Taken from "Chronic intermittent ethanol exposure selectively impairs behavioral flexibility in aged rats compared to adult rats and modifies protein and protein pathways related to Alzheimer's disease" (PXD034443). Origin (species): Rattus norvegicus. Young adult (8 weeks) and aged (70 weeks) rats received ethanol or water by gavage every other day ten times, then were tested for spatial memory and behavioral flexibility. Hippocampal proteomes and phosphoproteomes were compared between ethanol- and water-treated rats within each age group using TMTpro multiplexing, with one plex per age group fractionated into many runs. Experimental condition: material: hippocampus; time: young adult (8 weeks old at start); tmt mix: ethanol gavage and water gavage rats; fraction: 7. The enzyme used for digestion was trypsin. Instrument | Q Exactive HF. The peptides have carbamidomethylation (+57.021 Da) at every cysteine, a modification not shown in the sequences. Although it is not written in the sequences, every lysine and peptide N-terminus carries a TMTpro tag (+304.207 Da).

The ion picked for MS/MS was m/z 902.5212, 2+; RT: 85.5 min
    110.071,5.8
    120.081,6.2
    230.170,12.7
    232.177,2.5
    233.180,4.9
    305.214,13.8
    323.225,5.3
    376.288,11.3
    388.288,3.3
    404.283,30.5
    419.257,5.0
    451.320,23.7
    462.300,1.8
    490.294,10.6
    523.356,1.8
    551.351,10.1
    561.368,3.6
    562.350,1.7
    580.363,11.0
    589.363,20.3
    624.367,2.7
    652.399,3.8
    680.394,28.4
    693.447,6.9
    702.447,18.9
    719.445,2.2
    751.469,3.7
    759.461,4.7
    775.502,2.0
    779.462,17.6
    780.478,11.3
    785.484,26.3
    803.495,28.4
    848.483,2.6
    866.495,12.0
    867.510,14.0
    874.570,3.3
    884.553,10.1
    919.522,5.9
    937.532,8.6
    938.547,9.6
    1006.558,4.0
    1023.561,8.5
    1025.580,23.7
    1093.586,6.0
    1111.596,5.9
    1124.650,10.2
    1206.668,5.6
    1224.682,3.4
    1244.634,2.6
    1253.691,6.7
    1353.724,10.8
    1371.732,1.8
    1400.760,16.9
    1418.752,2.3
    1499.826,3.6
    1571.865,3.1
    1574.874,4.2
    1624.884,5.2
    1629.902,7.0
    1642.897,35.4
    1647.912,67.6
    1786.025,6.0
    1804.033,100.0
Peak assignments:
- prec+, 1804.033
- b1+, 404.283
- b3+, 680.394
- y7+, 1025.580
- y1+, 451.320
- b4+, 779.462
- y10+, 1400.760
- y5+, 867.510
- cleaved tag, 305.214
- b5+, 866.495
- y4+, 780.478
- a1+, 376.288
- y2+, 580.363
- b10+, 1353.724
- y8+, 1124.650
- b2+, 551.351
- y6+, 938.547
- b6+, 937.532
- y3+, 693.447
- y9+, 1253.691
- immonium F, 120.081
- b8-H2O+, 1093.586
- b6-H2O+, 919.522
- b8+, 1111.596
- b9-H2O+, 1206.668
- b7-H2O+, 1006.558
- a3+, 652.399
- a4+, 751.469
- b9+, 1224.682
- b5-H2O+, 848.483
- a2+, 523.356
- y2-H2O+, 562.350
Assignment: VFEVSASSLEK (0.99)
Modifications: only the fixed ones; Elemental formula: C69[13C]14H136N14[15N]4O25; Calculated mass: 1803.0275 Da; Error: +0.2 ppm; Bond coverage: 10 of 10; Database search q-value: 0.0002; Measured neutral mass: 1803.028 Da